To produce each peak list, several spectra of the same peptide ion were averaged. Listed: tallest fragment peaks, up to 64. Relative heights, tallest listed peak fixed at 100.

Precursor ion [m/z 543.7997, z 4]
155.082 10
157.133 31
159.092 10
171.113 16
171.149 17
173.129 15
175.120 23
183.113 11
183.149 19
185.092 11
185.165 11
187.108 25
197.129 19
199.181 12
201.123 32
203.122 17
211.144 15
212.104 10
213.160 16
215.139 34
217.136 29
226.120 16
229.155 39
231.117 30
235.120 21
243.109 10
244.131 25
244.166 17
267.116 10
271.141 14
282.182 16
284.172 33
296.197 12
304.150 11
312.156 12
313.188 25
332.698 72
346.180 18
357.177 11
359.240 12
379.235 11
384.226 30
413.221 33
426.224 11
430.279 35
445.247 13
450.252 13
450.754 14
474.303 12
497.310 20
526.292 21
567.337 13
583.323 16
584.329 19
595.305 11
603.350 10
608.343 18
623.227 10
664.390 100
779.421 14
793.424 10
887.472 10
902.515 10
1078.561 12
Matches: {"IAQAIIELNQADLDPHALAR": "secure, 99%"}
Mods: none
Chemical formula: C95H158N28O30
Bond coverage: 10 of 19
Species: Escherichia coli
What each peak is: y_6 (664.390), y_6^2+ (332.698), y_4 (430.279), y_5^2+ (284.172), a_2 (157.133), b_4 (384.226), b_3 (313.188), y_1 (175.120), b_5 (497.310), y_7 (779.421), int(AQA) (271.141), y_5 (567.337), y_3 (359.240), y_10 (1078.561), y_11-NH3^2+ (595.305), int(ELN) (357.177)

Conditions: The sample material stems from Escherichia coli. Peptides were fragmented with HCD.